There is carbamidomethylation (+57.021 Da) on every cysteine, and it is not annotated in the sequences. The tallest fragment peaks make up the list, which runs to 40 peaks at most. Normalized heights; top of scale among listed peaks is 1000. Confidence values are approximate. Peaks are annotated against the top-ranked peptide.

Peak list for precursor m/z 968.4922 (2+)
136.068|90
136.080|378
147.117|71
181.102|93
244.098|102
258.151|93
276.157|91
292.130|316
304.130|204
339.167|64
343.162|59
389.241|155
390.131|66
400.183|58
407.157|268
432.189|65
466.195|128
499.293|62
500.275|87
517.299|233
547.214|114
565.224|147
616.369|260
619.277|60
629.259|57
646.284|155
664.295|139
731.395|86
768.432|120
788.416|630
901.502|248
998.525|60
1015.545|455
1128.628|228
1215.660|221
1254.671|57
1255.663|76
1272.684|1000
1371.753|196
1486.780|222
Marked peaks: 276.157 = y2, 292.130 = YQ internal, 304.130 = b3-H2O, 343.162 = QDV internal, 389.241 = y3, 400.183 = QDVG internal, 407.157 = YQD internal, 432.189 = b4-H2O, 499.293 = y4-H2O, 500.275 = y4-NH3, 517.299 = y4, 547.214 = b5-H2O, 565.224 = b5, 616.369 = y5, 646.284 = b6-H2O, 664.295 = b6, 731.395 = y6, 788.416 = y7, 901.502 = y8, 998.525 = y9-NH3, 1015.545 = y9, 1128.628 = y10, 1215.660 = y11, 1254.671 = y12-H2O, 1255.663 = y12-NH3, 1272.684 = y12, 1371.753 = y13, 1486.780 = y14
Interpretation: GTYQDVGSLNIGDVQLEK (confidence 0.99)
Elemental formula: C83H134N22O31; Calculated monoisotopic mass: 1934.9585 Da; Matched intensity: 82%; From protein: B-cell antigen receptor complex-associated protein alpha chain (CD79A, P11912); Order not fixed by the main ion series: G1-Q4, E17-K18

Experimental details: Sample species: Homo sapiens. Tandem mass spectra were obtained by HCD.